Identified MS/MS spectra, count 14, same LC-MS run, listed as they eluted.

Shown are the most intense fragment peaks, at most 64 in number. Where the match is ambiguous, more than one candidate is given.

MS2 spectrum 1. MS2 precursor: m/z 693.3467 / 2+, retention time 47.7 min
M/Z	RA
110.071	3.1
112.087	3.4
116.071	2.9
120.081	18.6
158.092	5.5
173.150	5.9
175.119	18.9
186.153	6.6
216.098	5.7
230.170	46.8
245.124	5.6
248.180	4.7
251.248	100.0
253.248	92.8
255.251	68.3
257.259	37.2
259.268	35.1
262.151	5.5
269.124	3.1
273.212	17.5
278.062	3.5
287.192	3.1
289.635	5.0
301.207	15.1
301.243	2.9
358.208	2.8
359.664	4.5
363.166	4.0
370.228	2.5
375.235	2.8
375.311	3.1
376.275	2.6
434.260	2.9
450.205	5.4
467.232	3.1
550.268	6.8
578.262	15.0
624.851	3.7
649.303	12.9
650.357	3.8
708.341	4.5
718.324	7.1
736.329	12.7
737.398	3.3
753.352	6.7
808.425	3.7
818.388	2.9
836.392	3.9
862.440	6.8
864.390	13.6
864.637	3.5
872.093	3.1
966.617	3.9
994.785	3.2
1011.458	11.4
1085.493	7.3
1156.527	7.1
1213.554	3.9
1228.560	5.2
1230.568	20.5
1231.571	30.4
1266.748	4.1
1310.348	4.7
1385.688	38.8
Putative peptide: [+229.1629]-AC[+45.9877]QASQFISR (90%)
From protein: Mitochondrial ATP synthase subunit G protein (KIW84_070559, A0A9D4ZUL7) | Organism: Pisum sativum | Observed mass: 1384.679 Da
Labelled peaks:
112.087 → imm R-NH3
120.081 → imm F
158.092 → y1-NH3
175.119 → y1
230.170 → tag ion
245.124 → y2-NH3
262.151 → y2
273.212 → a1
301.207 → b1
358.208 → y3-NH3
363.166 → internal SQF
375.235 → y3
450.205 → b2
550.268 → a3
578.262 → b3
649.303 → b4
650.357 → y5
708.341 → a5
718.324 → b5-H2O
736.329 → b5
737.398 → y6
808.425 → y7
836.392 → a6
864.390 → b6
1011.458 → b7
1085.493 → y9
1385.688 → prec

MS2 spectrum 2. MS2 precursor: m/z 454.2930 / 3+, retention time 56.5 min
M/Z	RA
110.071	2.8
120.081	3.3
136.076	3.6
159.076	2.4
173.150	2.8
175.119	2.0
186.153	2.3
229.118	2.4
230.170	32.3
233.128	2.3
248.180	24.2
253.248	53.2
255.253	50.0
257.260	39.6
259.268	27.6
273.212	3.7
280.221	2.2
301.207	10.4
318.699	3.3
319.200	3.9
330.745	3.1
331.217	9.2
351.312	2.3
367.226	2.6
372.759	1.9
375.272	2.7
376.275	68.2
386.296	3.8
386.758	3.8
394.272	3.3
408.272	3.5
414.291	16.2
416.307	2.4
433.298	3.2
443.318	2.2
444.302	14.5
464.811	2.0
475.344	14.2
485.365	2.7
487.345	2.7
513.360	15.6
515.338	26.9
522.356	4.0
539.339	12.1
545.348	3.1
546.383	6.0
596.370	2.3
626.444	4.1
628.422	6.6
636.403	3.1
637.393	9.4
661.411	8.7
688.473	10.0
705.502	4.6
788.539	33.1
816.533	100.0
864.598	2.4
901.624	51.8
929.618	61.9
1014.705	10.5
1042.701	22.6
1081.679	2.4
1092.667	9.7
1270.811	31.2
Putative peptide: (+229.16)-TIALPPYK(+229.16) (99%)
Modifications: a TMT 6/10/11-plex tag on the N-terminus and a TMT 6/10/11-plex tag on K8 | From protein: Uncharacterized protein (KIW84_073348, A0A9D4ZYU8) | Organism: Pisum sativum | Observed mass: 1359.857 Da
Labelled peaks:
136.076 → imm Y
230.170 → tag ion
318.699 → y3 2+
331.217 → b1
367.226 → y4 2+
376.275 → y1
416.307 → a2
444.302 → b2
487.345 → a3
515.338 → b3
539.339 → y2
628.422 → b4

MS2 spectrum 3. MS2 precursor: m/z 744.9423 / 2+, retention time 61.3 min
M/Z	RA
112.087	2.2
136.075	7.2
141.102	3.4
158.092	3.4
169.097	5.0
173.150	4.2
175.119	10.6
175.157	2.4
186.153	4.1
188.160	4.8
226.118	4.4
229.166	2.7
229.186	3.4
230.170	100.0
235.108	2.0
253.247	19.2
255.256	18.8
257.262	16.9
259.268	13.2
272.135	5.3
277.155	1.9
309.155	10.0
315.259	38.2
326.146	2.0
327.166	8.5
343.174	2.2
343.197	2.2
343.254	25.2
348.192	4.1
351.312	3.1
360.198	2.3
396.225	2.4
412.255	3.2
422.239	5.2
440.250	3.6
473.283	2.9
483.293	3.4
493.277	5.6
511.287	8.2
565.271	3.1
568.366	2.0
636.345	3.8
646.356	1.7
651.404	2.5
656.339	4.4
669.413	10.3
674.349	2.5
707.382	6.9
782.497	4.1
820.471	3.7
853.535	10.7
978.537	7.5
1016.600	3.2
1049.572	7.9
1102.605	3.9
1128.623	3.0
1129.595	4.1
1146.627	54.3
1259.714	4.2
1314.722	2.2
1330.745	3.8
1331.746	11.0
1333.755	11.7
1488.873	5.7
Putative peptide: (+229.16)-LPAGTIAYLANR (99%)
Modifications: a TMT 6/10/11-plex tag on the N-terminus | Observed mass: 1487.870 Da
Labelled peaks:
112.087 → imm R-NH3
136.075 → imm Y
141.102 → internal PA-CO
158.092 → y1-NH3
169.097 → internal PA
175.119 → y1
226.118 → internal PAG
230.170 → tag ion
235.108 → internal AY
272.135 → y2-NH3
277.155 → internal YL
315.259 → a1
327.166 → internal PAGT
343.174 → y3-NH3
343.197 → internal AGTI
343.254 → b1
348.192 → internal IAY
360.198 → y3
440.250 → internal PAGTI
473.283 → y4
511.287 → internal PAGTIA
568.366 → b4
636.345 → y5
651.404 → b5-H2O
669.413 → b5
707.382 → y6
782.497 → b6
820.471 → y7
853.535 → b7
978.537 → y9
1016.600 → b8
1049.572 → y10
1128.623 → y11-H2O
1129.595 → y11-NH3
1146.627 → y11
1488.873 → prec

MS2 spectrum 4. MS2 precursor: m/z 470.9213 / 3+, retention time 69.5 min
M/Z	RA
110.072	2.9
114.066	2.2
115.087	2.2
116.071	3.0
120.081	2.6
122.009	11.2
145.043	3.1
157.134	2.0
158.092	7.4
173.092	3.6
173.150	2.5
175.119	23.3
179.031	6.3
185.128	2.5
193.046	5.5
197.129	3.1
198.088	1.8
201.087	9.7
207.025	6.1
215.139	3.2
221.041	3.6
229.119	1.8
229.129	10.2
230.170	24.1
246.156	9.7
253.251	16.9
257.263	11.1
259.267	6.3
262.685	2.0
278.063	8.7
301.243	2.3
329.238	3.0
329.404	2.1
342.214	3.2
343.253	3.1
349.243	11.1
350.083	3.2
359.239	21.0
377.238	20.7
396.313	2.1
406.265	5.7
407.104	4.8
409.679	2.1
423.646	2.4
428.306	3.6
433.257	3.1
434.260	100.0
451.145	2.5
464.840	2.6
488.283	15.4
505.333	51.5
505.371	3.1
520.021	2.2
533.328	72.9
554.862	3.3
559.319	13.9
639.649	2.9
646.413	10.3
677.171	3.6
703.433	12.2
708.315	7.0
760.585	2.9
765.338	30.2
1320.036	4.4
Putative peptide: [+229.1629]-FGVIGC[+45.9877]AEIAR (90%)
From protein: Gfo/Idh/MocA-like oxidoreductase N-terminal domain-containing protein (KIW84_012615, A0A9D5GWY1) | Organism: Pisum sativum | Observed mass: 1409.742 Da
Labelled peaks:
120.081 → imm F
157.134 → internal IA-CO
158.092 → y1-NH3
173.092 → internal AE-CO
175.119 → y1
179.031 → internal GC[+45.9877]-CO
185.128 → internal IA
193.046 → internal C[+45.9877]A-CO
201.087 → internal AE
207.025 → internal GC[+45.9877]
221.041 → internal C[+45.9877]A
229.129 → y2-NH3
230.170 → tag ion
246.156 → y2
278.063 → internal GC[+45.9877]A
342.214 → y3-NH3
349.243 → a1
350.083 → internal C[+45.9877]AE
359.239 → y3
377.238 → b1
406.265 → a2
407.104 → internal GC[+45.9877]AE
434.260 → b2
488.283 → y4
505.333 → a3
533.328 → b3
559.319 → y5
646.413 → b4
703.433 → b5
708.315 → y6
765.338 → y7

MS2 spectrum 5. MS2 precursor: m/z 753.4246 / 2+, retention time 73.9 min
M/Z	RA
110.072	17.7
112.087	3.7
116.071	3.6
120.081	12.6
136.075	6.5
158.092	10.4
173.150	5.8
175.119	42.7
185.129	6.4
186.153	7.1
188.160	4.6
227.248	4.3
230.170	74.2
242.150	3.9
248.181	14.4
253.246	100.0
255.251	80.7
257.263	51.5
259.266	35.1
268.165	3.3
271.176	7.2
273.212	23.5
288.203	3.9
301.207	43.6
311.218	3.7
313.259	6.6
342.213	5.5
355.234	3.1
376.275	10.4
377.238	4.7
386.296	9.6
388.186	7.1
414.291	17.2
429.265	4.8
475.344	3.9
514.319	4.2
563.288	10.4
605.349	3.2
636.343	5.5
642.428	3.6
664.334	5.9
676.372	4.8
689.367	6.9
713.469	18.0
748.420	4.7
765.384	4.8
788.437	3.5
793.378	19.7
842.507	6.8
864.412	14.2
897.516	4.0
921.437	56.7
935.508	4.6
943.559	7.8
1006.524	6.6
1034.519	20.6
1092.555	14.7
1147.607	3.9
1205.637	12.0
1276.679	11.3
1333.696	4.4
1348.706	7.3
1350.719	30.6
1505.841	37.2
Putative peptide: [+229.1629]-AIC[+45.9877]TEAGLLALR (90%)
Observed mass: 1504.835 Da
Labelled peaks:
112.087 → imm R-NH3
158.092 → y1-NH3
175.119 → y1
230.170 → tag ion
242.150 → internal AGL
271.176 → y2-NH3
273.212 → a1
288.203 → y2
301.207 → b1
342.213 → y3-NH3
355.234 → internal AGLL
386.296 → a2
414.291 → b2
563.288 → b3
636.343 → a4
642.428 → y6
664.334 → b4
713.469 → y7
765.384 → a5
793.378 → b5
842.507 → y8
864.412 → b6
921.437 → b7
943.559 → y9
1006.524 → a8
1034.519 → b8
1092.555 → y10
1147.607 → b9
1205.637 → y11
1505.841 → prec

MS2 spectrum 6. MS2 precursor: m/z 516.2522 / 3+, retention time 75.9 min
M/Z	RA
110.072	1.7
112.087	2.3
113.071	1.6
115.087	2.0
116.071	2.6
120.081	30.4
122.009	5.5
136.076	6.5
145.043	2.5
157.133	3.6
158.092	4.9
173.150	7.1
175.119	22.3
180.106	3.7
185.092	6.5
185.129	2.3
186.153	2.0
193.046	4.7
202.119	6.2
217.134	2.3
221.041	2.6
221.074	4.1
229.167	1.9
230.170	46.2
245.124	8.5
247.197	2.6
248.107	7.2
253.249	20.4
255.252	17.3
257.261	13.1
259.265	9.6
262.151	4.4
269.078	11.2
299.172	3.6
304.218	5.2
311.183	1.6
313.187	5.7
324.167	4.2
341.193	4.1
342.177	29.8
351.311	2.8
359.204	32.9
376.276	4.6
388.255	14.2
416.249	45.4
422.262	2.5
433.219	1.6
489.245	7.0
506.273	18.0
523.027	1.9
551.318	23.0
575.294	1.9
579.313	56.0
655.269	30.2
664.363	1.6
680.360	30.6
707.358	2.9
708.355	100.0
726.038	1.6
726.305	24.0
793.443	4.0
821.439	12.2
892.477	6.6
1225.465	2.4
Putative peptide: [+229.1629]-WYEIAC[+45.9877]FPSR (90%)
From protein: Lipocalin/cytosolic fatty-acid binding domain-containing protein (KIW84_040233, A0A9D4X6I8) | Organism: Pisum sativum | Observed mass: 1545.735 Da
Labelled peaks:
112.087 → imm R-NH3
120.081 → imm F
136.076 → imm Y
157.133 → internal IA-CO
158.092 → y1-NH3
175.119 → y1
180.106 → y3 2+
185.092 → internal PS
185.129 → internal IA
193.046 → internal AC[+45.9877]-CO
221.041 → internal AC[+45.9877]
230.170 → tag ion
245.124 → y2-NH3
262.151 → y2
341.193 → y3-H2O
342.177 → y3-NH3
359.204 → y3
388.255 → a1
416.249 → b1
489.245 → y4-NH3
506.273 → y4
551.318 → a2
579.313 → b2
655.269 → y5
680.360 → a3
708.355 → b3
726.305 → y6
793.443 → a4
821.439 → b4
892.477 → b5

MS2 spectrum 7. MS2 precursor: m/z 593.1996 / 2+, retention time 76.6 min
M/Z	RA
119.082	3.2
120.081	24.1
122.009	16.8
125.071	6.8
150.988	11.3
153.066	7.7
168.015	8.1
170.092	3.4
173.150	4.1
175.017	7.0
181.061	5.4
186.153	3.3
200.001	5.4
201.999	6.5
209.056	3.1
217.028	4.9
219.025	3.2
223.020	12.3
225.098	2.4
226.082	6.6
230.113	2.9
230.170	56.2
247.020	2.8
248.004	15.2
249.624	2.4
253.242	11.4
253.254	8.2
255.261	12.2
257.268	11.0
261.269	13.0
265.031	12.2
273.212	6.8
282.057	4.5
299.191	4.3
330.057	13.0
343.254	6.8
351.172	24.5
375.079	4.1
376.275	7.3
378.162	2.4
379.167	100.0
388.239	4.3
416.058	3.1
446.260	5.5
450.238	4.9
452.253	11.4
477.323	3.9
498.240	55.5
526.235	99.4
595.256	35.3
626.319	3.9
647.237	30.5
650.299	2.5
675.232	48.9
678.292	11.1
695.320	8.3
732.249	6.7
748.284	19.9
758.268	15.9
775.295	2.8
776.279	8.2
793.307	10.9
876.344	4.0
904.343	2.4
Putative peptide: [+229.1629]-C[+45.9877]FC[+45.9877]TQNC[+45.9877] (90%)
Observed mass: 1184.385 Da
Labelled peaks:
120.081 → imm F
168.015 → y1
230.113 → internal TQ
230.170 → tag ion
265.031 → y2-NH3
282.057 → y2
351.172 → a1
379.167 → b1
498.240 → a2
526.235 → b2
647.237 → a3
675.232 → b3
748.284 → a4
758.268 → b4-H2O
776.279 → b4
876.344 → a5
904.343 → b5

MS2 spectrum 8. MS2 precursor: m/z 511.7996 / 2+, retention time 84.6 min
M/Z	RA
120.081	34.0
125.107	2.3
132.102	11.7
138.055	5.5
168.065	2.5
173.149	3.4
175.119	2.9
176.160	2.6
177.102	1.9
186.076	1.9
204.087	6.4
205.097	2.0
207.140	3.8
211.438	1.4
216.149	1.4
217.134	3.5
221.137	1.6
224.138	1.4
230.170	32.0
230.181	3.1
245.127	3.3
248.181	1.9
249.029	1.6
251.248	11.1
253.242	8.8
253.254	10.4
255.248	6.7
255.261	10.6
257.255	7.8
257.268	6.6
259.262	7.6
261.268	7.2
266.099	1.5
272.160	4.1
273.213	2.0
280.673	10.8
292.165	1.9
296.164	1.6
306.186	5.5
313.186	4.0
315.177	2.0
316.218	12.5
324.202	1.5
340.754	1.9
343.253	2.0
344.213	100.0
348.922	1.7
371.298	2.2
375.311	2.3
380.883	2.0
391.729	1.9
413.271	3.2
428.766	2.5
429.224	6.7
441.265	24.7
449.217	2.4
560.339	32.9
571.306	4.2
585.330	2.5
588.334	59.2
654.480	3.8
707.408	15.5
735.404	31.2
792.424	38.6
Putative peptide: (+229.16)-NPFFGVL (98%)
Modifications: a TMT 6/10/11-plex tag on the N-terminus | From protein: UBA domain-containing protein (KIW84_071891, A0A9D4VJY1) | Organism: Pisum sativum | Observed mass: 1021.585 Da
Labelled peaks:
120.081 → imm F
132.102 → y1
177.102 → internal FG-CO
205.097 → internal FG
217.134 → internal PF-CO
230.170 → tag ion
245.127 → internal PF
316.218 → a1
344.213 → b1
413.271 → a2
441.265 → b2
449.217 → internal PFFG
560.339 → a3
571.306 → b3-NH3
588.334 → b3
707.408 → a4
735.404 → b4
792.424 → b5

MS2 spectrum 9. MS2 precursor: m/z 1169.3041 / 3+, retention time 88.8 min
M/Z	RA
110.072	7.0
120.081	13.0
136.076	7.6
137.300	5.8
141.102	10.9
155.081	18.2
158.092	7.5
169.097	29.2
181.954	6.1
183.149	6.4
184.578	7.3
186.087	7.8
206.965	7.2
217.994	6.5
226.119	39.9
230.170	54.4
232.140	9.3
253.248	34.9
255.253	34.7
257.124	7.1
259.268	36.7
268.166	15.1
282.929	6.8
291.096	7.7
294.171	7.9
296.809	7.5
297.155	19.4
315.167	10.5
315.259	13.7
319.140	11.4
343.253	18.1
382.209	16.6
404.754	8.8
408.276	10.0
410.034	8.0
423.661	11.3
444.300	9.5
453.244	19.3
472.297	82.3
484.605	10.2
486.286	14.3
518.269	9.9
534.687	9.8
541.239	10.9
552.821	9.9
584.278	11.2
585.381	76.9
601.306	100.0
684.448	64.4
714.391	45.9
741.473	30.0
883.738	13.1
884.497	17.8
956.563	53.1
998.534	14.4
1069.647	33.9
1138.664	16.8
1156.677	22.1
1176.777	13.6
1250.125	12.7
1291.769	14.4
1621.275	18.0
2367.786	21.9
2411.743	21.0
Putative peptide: (+229.16)-IEIVGTNISTPGAAPAVNAALGNFNGILPSGQGR (90%)
Modifications: a TMT 6/10/11-plex tag on the N-terminus | From protein: THO complex subunit 4A (KIW84_075973, A0A9D4VV41) | Organism: Pisum sativum | Observed mass: 3504.890 Da
Labelled peaks:
120.081 → imm F
141.102 → internal AP-CO
155.081 → internal PG
158.092 → y1-NH3
169.097 → internal AP
186.087 → internal NA
226.119 → internal PGA
230.170 → tag ion
232.140 → y2
257.124 → internal NAA
268.166 → internal PAV
297.155 → internal PGAA
315.167 → internal NIS
315.259 → a1
319.140 → internal GNF
343.253 → b1
382.209 → internal PAVN
444.300 → a2
453.244 → internal PAVNA
472.297 → b2
584.278 → y6-NH3
585.381 → b3
601.306 → y6
684.448 → b4
714.391 → y7
741.473 → b5
884.497 → y9
956.563 → b7
998.534 → y10
1069.647 → b8
1138.664 → b9-H2O
1156.677 → b9

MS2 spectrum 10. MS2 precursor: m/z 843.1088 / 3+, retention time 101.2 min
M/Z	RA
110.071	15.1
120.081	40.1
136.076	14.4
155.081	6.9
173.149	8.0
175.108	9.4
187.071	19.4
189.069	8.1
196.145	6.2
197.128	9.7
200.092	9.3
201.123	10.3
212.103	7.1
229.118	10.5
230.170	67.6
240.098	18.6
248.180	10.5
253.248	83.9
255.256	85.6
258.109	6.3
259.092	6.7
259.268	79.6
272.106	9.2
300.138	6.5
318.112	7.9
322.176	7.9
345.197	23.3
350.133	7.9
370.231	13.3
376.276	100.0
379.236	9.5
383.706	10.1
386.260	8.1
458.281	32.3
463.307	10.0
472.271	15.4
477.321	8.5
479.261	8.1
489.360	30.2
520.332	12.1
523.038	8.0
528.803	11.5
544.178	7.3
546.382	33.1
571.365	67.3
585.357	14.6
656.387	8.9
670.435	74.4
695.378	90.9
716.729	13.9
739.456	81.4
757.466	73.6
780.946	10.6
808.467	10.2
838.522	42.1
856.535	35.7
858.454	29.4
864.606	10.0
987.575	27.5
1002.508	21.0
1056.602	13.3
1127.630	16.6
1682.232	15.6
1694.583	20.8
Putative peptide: [+229.1629]-DLIVSVMSAMGEEQIC[+45.9877]GLK[+229.1629] (90%)
From protein: Eukaryotic translation initiation factor 5A (KIW84_023727, A0A9D4YDP5) | Organism: Pisum sativum | Observed mass: 2526.305 Da
Labelled peaks:
187.071 → internal GE
189.069 → internal MG
230.170 → tag ion
240.098 → internal EQ-H2O
258.109 → internal EQ
259.092 → internal EE
318.112 → internal MGE
345.197 → b1
376.276 → y1
458.281 → b2
489.360 → y2
546.382 → y3
571.365 → b3
670.435 → b4
695.378 → y4
739.456 → b5-H2O
757.466 → b5
808.467 → y5
838.522 → b6-H2O
856.535 → b6
987.575 → b7
1056.602 → b8-H2O
1127.630 → b9-H2O

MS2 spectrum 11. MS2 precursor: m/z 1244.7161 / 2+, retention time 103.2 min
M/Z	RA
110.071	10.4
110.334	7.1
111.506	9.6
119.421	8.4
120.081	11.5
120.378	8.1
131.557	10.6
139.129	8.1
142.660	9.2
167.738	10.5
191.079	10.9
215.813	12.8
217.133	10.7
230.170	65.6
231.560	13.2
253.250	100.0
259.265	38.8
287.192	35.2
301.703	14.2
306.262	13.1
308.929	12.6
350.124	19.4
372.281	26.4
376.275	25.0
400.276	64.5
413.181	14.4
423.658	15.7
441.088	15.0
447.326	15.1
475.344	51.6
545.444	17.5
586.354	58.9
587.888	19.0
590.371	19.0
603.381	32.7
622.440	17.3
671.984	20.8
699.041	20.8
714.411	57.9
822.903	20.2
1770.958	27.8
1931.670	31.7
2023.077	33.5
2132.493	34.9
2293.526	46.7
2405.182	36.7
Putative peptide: (+229.16)-GLWQPFTALLGDAISVDVK(+229.16) (90%)
Modifications: a TMT 6/10/11-plex tag on the N-terminus and a TMT 6/10/11-plex tag on K19 | From protein: ATP synthase subunit gamma, mitochondrial (KIW84_040333, A0A9D4X9X4) | Organism: Pisum sativum | Observed mass: 2487.418 Da
Labelled peaks:
120.081 → imm F
230.170 → tag ion
287.192 → b1
372.281 → a2
376.275 → y1
400.276 → b2
475.344 → y2
586.354 → b3
590.371 → y3
714.411 → b4

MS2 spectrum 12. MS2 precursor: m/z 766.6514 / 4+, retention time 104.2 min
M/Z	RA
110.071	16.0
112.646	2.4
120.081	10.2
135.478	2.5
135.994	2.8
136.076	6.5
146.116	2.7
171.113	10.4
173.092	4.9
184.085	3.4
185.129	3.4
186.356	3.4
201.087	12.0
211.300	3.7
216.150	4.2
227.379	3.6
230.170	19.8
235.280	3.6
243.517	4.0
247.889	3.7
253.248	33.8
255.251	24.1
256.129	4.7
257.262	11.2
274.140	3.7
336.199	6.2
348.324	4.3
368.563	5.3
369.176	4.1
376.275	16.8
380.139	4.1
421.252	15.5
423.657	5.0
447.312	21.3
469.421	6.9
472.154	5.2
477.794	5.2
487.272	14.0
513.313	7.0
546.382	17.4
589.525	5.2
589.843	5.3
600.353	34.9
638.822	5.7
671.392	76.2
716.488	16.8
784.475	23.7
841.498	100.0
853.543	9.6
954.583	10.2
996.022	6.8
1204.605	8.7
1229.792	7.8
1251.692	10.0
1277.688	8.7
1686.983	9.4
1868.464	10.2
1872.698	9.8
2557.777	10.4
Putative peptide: [+229.1629]-GEAIALGIAEMTTAVMASC[+45.9877]DHGIVAK[+229.1629] (90%)
From protein: Centromere/microtubule-binding protein cbf5 (KIW84_073969, A0A9D4VRF9) | Organism: Pisum sativum | Observed mass: 3062.576 Da
Labelled peaks:
110.071 → imm H
171.113 → internal LG
173.092 → internal TA
185.129 → internal AI
201.087 → internal EA
230.170 → tag ion
256.129 → internal TTA-H2O
274.140 → internal TTA
376.275 → y1
447.312 → y2
487.272 → b3
546.382 → y3
600.353 → b4
671.392 → b5
716.488 → y5
784.475 → b6
841.498 → b7
853.543 → y6
954.583 → b8
1204.605 → y9

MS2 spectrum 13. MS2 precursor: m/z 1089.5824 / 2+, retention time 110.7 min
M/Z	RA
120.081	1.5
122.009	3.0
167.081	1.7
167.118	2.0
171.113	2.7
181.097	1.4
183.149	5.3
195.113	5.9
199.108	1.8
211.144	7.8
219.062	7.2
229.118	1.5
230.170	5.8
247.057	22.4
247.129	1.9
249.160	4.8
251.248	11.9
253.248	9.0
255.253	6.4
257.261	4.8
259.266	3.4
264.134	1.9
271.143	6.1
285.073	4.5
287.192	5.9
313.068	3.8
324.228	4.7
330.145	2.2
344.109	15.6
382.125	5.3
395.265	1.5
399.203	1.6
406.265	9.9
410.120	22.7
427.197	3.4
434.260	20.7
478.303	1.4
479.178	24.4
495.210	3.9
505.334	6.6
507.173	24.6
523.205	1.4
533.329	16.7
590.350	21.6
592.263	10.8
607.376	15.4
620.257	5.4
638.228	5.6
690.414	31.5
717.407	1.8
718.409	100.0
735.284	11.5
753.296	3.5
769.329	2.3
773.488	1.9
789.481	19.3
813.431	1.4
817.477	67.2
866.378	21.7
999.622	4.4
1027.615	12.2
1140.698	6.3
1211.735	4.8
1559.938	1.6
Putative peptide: [+229.1629]-GFVGQVPLLATPPC[+45.9877]YIDI (90%)
From protein: Late embryogenesis abundant protein LEA-2 subgroup domain-containing protein (KIW84_030059, A0A9D4XND7) | Organism: Pisum sativum | Observed mass: 2177.150 Da
Labelled peaks:
120.081 → imm F
167.118 → internal PP-CO
171.113 → internal TP-CO
181.097 → internal TP-H2O
183.149 → internal PL-CO
195.113 → internal PP
199.108 → internal TP
211.144 → internal PL
219.062 → internal PC[+45.9877]-CO
229.118 → y2-H2O
230.170 → tag ion
247.057 → internal PC[+45.9877]
247.129 → y2
285.073 → internal C[+45.9877]Y-CO
287.192 → b1
313.068 → internal C[+45.9877]Y
324.228 → internal PLL
344.109 → internal PPC[+45.9877]
395.265 → internal PLLA
406.265 → a2
410.120 → internal PC[+45.9877]Y
434.260 → b2
505.334 → a3
507.173 → internal PPC[+45.9877]Y
523.205 → internal PC[+45.9877]YI
533.329 → b3
590.350 → b4
620.257 → internal PPC[+45.9877]YI
638.228 → internal PC[+45.9877]YID
690.414 → a5
718.409 → b5
735.284 → internal PPC[+45.9877]YID
769.329 → y6
789.481 → a6
817.477 → b6
866.378 → y7
999.622 → a8
1027.615 → b8
1140.698 → b9
1211.735 → b10

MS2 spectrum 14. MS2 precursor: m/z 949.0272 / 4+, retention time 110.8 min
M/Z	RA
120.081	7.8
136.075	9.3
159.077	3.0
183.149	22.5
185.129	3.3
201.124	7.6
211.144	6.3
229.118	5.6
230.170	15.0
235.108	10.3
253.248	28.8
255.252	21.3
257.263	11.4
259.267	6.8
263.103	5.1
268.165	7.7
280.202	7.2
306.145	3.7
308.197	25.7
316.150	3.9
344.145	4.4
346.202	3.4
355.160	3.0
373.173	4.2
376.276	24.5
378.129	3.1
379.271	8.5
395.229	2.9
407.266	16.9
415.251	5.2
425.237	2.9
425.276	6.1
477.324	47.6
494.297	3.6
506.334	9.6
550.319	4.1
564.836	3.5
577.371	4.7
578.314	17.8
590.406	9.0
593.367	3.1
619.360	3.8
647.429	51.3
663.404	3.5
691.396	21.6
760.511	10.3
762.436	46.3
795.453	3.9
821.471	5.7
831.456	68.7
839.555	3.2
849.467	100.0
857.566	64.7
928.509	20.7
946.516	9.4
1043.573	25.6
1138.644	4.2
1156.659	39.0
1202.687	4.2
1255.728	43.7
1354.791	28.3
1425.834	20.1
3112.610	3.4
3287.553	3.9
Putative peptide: (+229.16)-ANYLASPPLVVAYALAGTVDIDFDTEPIGITK(+229.16) (99%)
Modifications: a TMT 6/10/11-plex tag on the N-terminus and a TMT 6/10/11-plex tag on K32 | From protein: Aconitate hydratase (KIW84_024425, A0A9D4YK54) | Organism: Pisum sativum | Observed mass: 3792.080 Da
Labelled peaks:
120.081 → imm F
136.075 → imm Y
159.077 → internal AS
183.149 → internal PL-CO
185.129 → internal LA
201.124 → internal TV
211.144 → internal PL
229.118 → internal DI
230.170 → tag ion
235.108 → internal AY
263.103 → internal DF
268.165 → internal PIG
306.145 → internal AYA
308.197 → internal PPL
316.150 → internal TVD
344.145 → internal DID
373.173 → internal GTVD
376.276 → y1
378.129 → internal DFD
395.229 → internal SPPL
407.266 → internal PPLV
415.251 → b2
477.324 → y2
506.334 → internal PPLVV
550.319 → a3
577.371 → internal PPLVVA
578.314 → b3
590.406 → y3
647.429 → y4
663.404 → a4
691.396 → b4
760.511 → y5
762.436 → b5
821.471 → a6
831.456 → b6-H2O
839.555 → y6-H2O
849.467 → b6
857.566 → y6
928.509 → b7-H2O
946.516 → b7
1043.573 → b8
1138.644 → b9-H2O
1156.659 → b9
1202.687 → y9
1255.728 → b10
1354.791 → b11
1425.834 → b12

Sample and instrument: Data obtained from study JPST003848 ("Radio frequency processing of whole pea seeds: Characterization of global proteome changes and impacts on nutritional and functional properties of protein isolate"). The sample was taken from Lathyrus oleraceus subsp. oleraceus. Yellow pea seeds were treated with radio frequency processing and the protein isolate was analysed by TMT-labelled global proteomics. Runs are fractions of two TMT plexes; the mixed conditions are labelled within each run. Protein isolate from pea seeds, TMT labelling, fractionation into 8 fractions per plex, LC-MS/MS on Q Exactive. Sample details: material: seed protein isolate. Proteolysis was carried out with trypsin. The mass spectrometer used for acquisition was Q Exactive.